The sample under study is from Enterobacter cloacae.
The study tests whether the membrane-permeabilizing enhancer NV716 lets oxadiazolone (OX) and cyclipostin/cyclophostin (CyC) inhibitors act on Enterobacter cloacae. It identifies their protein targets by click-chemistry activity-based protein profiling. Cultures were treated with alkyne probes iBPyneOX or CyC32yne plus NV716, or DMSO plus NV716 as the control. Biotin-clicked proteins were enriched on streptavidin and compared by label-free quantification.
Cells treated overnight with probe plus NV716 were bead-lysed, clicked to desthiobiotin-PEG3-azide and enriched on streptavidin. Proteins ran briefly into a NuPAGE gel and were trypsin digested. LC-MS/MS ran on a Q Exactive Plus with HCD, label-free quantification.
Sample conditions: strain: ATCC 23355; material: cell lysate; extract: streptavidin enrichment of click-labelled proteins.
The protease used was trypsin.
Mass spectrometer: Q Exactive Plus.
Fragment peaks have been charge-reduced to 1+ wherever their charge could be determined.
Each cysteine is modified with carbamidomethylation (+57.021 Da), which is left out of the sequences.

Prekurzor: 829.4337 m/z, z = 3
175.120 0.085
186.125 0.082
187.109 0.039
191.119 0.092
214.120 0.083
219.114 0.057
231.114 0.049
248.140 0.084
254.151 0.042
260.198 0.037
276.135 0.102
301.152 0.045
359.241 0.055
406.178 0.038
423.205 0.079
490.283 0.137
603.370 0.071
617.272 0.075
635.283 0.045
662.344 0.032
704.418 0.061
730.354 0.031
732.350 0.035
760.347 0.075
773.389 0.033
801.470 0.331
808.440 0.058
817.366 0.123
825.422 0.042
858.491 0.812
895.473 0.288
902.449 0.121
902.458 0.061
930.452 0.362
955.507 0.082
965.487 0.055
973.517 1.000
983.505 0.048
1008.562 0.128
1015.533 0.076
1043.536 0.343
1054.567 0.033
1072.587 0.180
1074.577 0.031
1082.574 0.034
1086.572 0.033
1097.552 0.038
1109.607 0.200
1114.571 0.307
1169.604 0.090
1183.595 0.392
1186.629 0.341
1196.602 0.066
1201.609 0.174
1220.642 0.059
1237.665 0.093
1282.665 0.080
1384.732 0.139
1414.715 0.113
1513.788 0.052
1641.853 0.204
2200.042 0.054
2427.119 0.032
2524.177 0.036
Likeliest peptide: AFFEQHGILASVNVDGPTLMALR, high, 99%
Mass error: +0.2 ppm; Cleavages seen: 17 of 22
Assignments:
175.120 0.085 (y1)
186.125 0.082 (int(VN-28))
187.109 0.039 (int(SV))
191.119 0.092 (a2)
214.120 0.083 (int(VN))
219.114 0.057 (b2)
231.114 0.049 (unassigned)
248.140 0.084 (unassigned)
254.151 0.042 (unassigned)
260.198 0.037 (unassigned)
276.135 0.102 (unassigned)
301.152 0.045 (int(SVN))
359.241 0.055 (y3)
406.178 0.038 (unassigned)
423.205 0.079 (unassigned)
490.283 0.137 (y4)
603.370 0.071 (y5)
617.272 0.075 (unassigned)
635.283 0.045 (unassigned)
662.344 0.032 (unassigned)
704.418 0.061 (y6)
730.354 0.031 (unassigned)
732.350 0.035 (a6)
760.347 0.075 (b6)
773.389 0.033 (unassigned)
801.470 0.331 (y7)
808.440 0.058 (unassigned)
817.366 0.123 (b7)
825.422 0.042 (unassigned)
858.491 0.812 (y8)
895.473 0.288 (unassigned)
902.449 0.121 (unassigned)
902.458 0.061 (a8)
930.452 0.362 (b8)
955.507 0.082 (y9-18)
965.487 0.055 (unassigned)
973.517 1.000 (y9)
983.505 0.048 (unassigned)
1008.562 0.128 (unassigned)
1015.533 0.076 (unassigned)
1043.536 0.343 (b9)
1054.567 0.033 (y10-18)
1072.587 0.180 (y10)
1074.577 0.031 (unassigned)
1082.574 0.034 (unassigned)
1086.572 0.033 (a10)
1097.552 0.038 (b10-17)
1109.607 0.200 (unassigned)
1114.571 0.307 (b10)
1169.604 0.090 (y11-17)
1183.595 0.392 (b11-18)
1186.629 0.341 (y11)
1196.602 0.066 (unassigned)
1201.609 0.174 (b11)
1220.642 0.059 (unassigned)
1237.665 0.093 (unassigned)
1282.665 0.080 (b12-18)
1384.732 0.139 (unassigned)
1414.715 0.113 (b13)
1513.788 0.052 (b14)
1641.853 0.204 (unassigned)
2200.042 0.054 (unassigned)
2427.119 0.032 (unassigned)
2524.177 0.036 (unassigned)